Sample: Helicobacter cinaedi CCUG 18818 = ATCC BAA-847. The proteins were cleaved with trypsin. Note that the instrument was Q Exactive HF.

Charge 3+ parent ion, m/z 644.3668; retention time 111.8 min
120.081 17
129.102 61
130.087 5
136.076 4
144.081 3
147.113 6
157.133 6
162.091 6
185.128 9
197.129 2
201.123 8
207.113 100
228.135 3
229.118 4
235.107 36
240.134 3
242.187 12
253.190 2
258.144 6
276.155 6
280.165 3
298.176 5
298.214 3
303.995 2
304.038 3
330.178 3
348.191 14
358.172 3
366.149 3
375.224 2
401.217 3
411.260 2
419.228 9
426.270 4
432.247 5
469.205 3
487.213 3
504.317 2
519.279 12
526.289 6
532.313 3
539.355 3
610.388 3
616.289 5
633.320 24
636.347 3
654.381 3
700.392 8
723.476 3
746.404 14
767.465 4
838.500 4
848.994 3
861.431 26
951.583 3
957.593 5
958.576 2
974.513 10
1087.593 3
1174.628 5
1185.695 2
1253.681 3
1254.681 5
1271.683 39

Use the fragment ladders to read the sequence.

Precursor record: m/z 644.3668 | charge 3+ | neutral mass 1930.079 Da.

The y ladder begins at 19.018 (water plus a proton) and is read from the C-terminus:
y1 147.113: +128.095 = K
y2 276.155: +129.042 = E
y3 375.224: +99.069 = V
y4 432.247: +57.023 = G
y5 519.279: +87.032 = S
y6 633.320: +114.041 = N
y7 746.404: +113.084 = L/I
y8 861.431: +115.027 = D
y9 974.513: +113.082 = L/I
y10 1087.593: +113.080 = L/I
y11 1174.628: +87.035 = S
y12 1271.683: +97.055 = P
From the last y ion up to MH+: 659.40 = residues left unassigned

Beginning at a proton (1.007), read the b ions from the N-terminus:
b2 235.107: +234.100 = a gap consistent with A + Y, or F + S, or H + P
b3 348.191: +113.084 = L/I
b4 419.228: +71.037 = A
b5 532.313: +113.085 = L/I
b? 1185.695: +653.382 = residues left unassigned

The complement of y 1271.683 lies 128.10 from b 532.313: K

Together the steps give [234.100]LALKPSLLDLNSGVEK, with each open stretch written as its mass. Mass does not tell L from I, so L stands for either.

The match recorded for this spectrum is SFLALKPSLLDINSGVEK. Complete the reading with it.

SF accounts for the 234.100 gap (calc. 234.100).
Calculated mass 1930.078 Da; observed 1930.079 Da.

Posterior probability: 0.99
Ion assignments: imm. F 120.081, y1-H2O 129.102, y1-NH3 130.087, y1 147.113, internal LA-CO 157.133, internal LA 185.128, internal SL 201.123, a2 207.113, internal IN 228.135, internal LD 229.118, b2 235.107, internal LK 242.187, y2-H2O 258.144, y2 276.155, internal PSL-H2O 280.165, internal PSL 298.176, internal LAL 298.214, b3-H2O 330.178, b3 348.191, internal NSGV 358.172, y3 375.224, b4-H2O 401.217, internal PSLL 411.260, b4 419.228, internal LKPS 426.270, y4 432.247, a5 504.317, y5 519.279, internal PSLLD 526.289, b5 532.313, y6-NH3 616.289, y6 633.320, y12++ 636.347, y13++ 700.392, y7 746.404, y16++ 848.994, y8 861.431, y9 974.513, y10 1087.593, y11 1174.628, b11 1185.695, y12-H2O 1253.681, y12 1271.683